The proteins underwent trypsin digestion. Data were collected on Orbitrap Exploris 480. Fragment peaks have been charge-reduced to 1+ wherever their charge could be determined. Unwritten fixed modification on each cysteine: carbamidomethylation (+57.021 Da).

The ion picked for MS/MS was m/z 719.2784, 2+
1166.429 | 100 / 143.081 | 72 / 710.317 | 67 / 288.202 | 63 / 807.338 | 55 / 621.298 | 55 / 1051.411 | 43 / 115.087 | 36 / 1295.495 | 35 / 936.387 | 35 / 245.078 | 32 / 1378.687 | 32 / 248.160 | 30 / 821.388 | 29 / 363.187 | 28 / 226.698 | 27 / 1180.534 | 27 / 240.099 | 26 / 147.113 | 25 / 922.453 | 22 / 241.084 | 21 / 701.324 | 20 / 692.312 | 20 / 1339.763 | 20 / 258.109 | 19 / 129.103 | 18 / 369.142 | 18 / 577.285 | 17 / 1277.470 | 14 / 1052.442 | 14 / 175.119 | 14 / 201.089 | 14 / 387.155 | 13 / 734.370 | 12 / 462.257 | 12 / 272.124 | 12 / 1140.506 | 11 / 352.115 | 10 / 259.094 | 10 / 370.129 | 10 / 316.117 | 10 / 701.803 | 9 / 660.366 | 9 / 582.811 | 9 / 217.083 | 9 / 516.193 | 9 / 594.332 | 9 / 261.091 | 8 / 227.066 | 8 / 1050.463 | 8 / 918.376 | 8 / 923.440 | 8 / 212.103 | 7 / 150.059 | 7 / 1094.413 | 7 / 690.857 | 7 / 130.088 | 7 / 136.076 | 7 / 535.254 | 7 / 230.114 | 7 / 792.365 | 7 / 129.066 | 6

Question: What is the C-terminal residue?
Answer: It is lysine (K).

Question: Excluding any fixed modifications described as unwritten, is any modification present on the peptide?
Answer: None.

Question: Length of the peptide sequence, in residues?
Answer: The peptide is 13 residues long.

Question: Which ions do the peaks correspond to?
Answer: 147.113 (y1 +K); 248.160 (y2 +T); 363.187 (y3 +D); 462.257 (y4 +V); 577.285 (y5 +D); 692.312 (y6 +D); 807.338 (y7 +D); 936.387 (y8 +E); 1051.411 (y9 +D); 1166.429 (y10 +D); 1295.495 (y11 +E); 143.081 (b2 +AA); 272.124 (b3 +E); 387.155 (b4 +D); 129.103 (y1-H2O); 130.088 (y1-NH3); 918.376 (y8-H2O); 1277.470 (y11-H2O); 369.142 (b4-H2O); 115.087 (a2); 201.089 (int. AE); 217.083 (int. DT); 227.066 (int. ED-H2O); 245.078 (int. ED); 316.117 (int. AED)

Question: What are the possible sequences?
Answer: AAEDDEDDDVDTK
Certainty: secure

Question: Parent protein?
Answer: Prothymosin alpha (PTMA, P06454), residues 91 to 103.

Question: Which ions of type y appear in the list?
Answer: y1, y2, y3, y4, y5, y6, y7, y8, y9, y10 and y11.

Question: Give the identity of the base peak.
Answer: For m/z 1166.429, the assignment is y10: the last 10 residues (DDEDDDVDTK), charge 1+.